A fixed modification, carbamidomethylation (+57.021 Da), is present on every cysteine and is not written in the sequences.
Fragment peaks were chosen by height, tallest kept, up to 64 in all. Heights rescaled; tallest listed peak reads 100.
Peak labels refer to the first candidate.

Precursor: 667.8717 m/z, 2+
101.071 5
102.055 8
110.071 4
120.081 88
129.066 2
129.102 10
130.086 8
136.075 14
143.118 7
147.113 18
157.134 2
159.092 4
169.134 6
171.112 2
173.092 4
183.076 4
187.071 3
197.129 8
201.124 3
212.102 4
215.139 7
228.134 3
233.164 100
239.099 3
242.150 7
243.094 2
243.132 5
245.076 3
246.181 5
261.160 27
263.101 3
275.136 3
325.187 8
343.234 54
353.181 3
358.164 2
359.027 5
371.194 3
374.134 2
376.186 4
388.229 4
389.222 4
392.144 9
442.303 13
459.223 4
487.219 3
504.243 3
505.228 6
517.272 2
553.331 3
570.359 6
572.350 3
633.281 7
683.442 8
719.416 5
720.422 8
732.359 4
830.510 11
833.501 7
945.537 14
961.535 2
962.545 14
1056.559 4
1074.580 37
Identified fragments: 101.071: imm(Q) | 102.055: imm(E) | 120.081: imm(F) | 129.102: y1-H2O | 130.086: y1-NH3 | 147.113: y1 | 169.134: internal VP-CO | 197.129: internal VP | 215.139: internal IE-CO | 228.134: internal QV | 233.164: a2 | 242.150: internal LQ | 243.132: internal IE | 245.076: internal ED | 246.181: y2 | 261.160: b2 | 263.101: internal DF | 325.187: internal QVP | 343.234: y3 | 374.134: internal EDF-H2O | 376.186: internal DFL | 392.144: internal EDF | 442.303: y4 | 487.219: b4-H2O | 504.243: internal DFLQ | 505.228: b4 | 553.331: y5-NH3 | 570.359: y5 | 683.442: y6 | 830.510: y7 | 945.537: y8 | 1056.559: y9-H2O | 1074.580: y9
Candidates, best first:
- FIEDFLQVPVK, probability 0.99
PTMs: none; Matched intensity: 78%; Backbone bonds with an ion: 9 of 10; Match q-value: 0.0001; Protein: Adenylosuccinate synthetase (adssl, A0A8M1P7Y0); Protein's organism: Danio rerio; Measured neutral mass: 1333.729 Da

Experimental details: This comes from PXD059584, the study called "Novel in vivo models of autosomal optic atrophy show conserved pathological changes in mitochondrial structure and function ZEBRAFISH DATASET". Sample species: Danio rerio. Proteolysis was carried out with trypsin. Instrument for these spectra: Q Exactive. Charge deconvolution was applied to those fragments whose charge was readable.